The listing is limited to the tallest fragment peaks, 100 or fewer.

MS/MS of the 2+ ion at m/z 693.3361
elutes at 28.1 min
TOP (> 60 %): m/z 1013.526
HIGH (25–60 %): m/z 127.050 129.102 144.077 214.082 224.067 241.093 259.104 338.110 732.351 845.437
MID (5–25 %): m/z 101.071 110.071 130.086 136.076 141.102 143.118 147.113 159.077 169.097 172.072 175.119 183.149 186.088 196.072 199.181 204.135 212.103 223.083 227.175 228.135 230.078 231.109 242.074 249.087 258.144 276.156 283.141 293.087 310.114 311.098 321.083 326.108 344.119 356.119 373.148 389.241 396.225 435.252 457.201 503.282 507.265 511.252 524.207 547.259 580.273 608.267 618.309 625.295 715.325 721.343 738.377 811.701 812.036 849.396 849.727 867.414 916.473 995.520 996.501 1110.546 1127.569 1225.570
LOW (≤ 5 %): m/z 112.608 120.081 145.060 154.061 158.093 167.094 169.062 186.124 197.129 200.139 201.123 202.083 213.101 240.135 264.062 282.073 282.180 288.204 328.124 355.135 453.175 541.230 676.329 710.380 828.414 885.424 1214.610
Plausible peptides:
- (+57.02)-NSNPALNDNLEK	0.80
- none of these	0.20
Neutral mass: 1384.658 Da
Labelled peaks: 1013.526 (y9); 241.093 (b2-18); 845.437 (y7); 732.351 (y6); 259.104 (b2); 129.102 (y1-18); 144.077 (a1); 916.473 (y8); 507.265 (y9^2); 503.282 (y4); 1127.569 (y10); 231.109 (a2); 147.113 (y1); 618.309 (y5); 172.072 (b1); 996.501 (y9-17); 356.119 (b3-17); 169.097 (int. PA); 511.252 (int. PALND); 141.102 (int. PA-28); 258.144 (y2-18); 130.086 (y1-17); 373.148 (b3); 625.295 (int. PALNDN); 212.103 (int. NP); 276.156 (y2); 242.074 (b2-17); 396.225 (int. NPAL); 457.201 (int. LNDN); 715.325 (y6-17); 230.078 (int. ND); 995.520 (y9-18); 389.241 (y3); 344.119 (int. NDN); 283.141 (int. NPA); 228.135 (int. LN); 524.207 (b5-17); 1110.546 (y10-17); 828.414 (y7-17); 282.180 (int. PAL); 202.083 (int. SN); 1214.610 (y11); 355.135 (b3-18); 200.139 (int. LN-28); 453.175 (b4-17)

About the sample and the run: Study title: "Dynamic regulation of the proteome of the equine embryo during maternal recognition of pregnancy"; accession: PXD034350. This sample is of Equus caballus origin. Sample details: material: embryo (conceptus). Proteolysis was carried out with trypsin. Instrument = Q Exactive HF; fragmentation = HCD.